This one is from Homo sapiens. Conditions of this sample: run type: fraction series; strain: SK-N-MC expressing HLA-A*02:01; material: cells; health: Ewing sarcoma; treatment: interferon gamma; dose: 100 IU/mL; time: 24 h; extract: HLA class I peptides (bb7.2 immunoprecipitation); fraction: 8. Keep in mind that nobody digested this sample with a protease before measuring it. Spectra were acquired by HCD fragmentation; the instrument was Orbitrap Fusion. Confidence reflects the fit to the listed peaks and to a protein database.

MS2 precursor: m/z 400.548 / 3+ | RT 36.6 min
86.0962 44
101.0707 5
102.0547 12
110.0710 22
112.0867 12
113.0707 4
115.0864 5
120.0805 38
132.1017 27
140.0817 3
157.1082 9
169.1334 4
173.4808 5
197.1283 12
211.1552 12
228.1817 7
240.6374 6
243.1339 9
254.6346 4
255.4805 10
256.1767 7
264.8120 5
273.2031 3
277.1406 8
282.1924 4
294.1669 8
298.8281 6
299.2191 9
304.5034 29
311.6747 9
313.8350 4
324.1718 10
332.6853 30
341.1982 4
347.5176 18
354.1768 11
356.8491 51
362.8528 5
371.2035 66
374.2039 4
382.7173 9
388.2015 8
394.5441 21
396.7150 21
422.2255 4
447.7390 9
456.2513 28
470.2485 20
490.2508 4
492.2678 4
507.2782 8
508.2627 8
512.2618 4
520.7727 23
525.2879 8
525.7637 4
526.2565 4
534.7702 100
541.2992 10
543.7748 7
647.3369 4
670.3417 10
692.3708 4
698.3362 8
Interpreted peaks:
132.1017 → y1 +I
692.3708 → y5
256.1767 → b2 +RV
371.2035 → b3 +D
508.2627 → b4 +H
254.6346 → b4(2+)
332.6853 → b5(2+) +R
396.7150 → b6(2+) +Q
470.2485 → b7(2+) +F
534.7702 → b8(2+) +E
243.1339 → y2-18
120.0805 → b2-17(2+)
354.1768 → b3-17
490.2508 → b4-18
647.3369 → b5-17
324.1718 → b5-17(2+)
388.2015 → b6-17(2+)
525.7637 → b8-18(2+)
526.2565 → b8-17(2+)
228.1817 → a2
394.5441 → p-18(3+)
294.1669 → internal HR
422.2255 → internal HRQ
86.0962 → immonium L/I
101.0707 → immonium Q
102.0547 → immonium E
110.0710 → immonium H
112.0867 → immonium R-17
Best match: RVDHRQFEI, very strong
PTMs: none
Molecular formula: C52H82N18O15
Theoretical neutral mass: 1198.6207 Da
Share of listed intensity explained: 59%
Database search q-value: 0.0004
From protein: Craniofacial development protein 1 (CFDP1, Q9UEE9)
Taxon: Homo sapiens
Observed mass: 1198.622 Da